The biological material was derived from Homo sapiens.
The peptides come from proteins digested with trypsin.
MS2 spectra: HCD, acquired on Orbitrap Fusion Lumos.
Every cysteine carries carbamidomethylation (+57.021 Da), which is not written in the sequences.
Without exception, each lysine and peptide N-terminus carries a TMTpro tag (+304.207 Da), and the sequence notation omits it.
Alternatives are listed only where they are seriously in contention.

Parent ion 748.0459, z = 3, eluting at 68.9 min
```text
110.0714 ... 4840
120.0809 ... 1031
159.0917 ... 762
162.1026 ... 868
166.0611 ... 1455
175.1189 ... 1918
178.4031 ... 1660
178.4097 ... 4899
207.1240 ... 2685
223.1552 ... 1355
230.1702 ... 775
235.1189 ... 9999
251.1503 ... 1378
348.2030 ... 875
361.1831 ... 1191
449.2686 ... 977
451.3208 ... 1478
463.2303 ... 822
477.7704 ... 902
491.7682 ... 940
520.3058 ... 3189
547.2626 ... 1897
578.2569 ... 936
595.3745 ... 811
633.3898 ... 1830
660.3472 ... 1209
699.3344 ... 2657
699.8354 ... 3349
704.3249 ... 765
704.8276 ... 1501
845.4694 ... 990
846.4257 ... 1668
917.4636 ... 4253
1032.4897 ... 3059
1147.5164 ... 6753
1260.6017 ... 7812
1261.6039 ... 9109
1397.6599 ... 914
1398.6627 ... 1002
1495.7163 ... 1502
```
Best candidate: GSAIDPHLDDAWLWGER
Assignment confidence: 99%
Mods: only the fixed ones
Molecular formula: C95[13C]7H149N25[15N]2O30
Theoretical neutral mass: 2241.1139 Da
Precursor mass error: +0.9 ppm
Source protein: Alpha-ketoglutarate-dependent dioxygenase alkB homolog 4 (ALKBH4, Q9NXW9)
Position in protein: 163-179
Taxon: Homo sapiens
Measured neutral mass: 2241.116 Da
Order taken from the database: G1-S2, D5-P6, G15-E16
Fragment matches:
```text
110.0714 ... 4840 [Imm-H]
120.0809 ... 1031 [?]
159.0917 ... 762 [Imm-W]
162.1026 ... 868 [?]
166.0611 ... 1455 [?]
175.1189 ... 1918 [y1]
178.4031 ... 1660 [?]
178.4097 ... 4899 [?]
207.1240 ... 2685 [internal PH-CO]
223.1552 ... 1355 [internal HL-CO]
230.1702 ... 775 [?]
235.1189 ... 9999 [internal PH]
251.1503 ... 1378 [internal HL]
348.2030 ... 875 [internal PHL]
361.1831 ... 1191 [y3]
449.2686 ... 977 [b2]
451.3208 ... 1478 [?]
463.2303 ... 822 [internal IDPH]
477.7704 ... 902 [?]
491.7682 ... 940 [b7++]
520.3058 ... 3189 [b3]
547.2626 ... 1897 [y4]
578.2569 ... 936 [internal PHLDD]
595.3745 ... 811 [?]
633.3898 ... 1830 [b4]
660.3472 ... 1209 [y5]
699.3344 ... 2657 [y11++]
699.8354 ... 3349 [y11++ iso1]
704.3249 ... 765 [?]
704.8276 ... 1501 [?]
845.4694 ... 990 [b6]
846.4257 ... 1668 [y6]
917.4636 ... 4253 [y7]
1032.4897 ... 3059 [y8]
1147.5164 ... 6753 [y9]
1260.6017 ... 7812 [y10]
1261.6039 ... 9109 [y10 iso1]
1397.6599 ... 914 [y11]
1398.6627 ... 1002 [y11 iso1]
1495.7163 ... 1502 [?]
```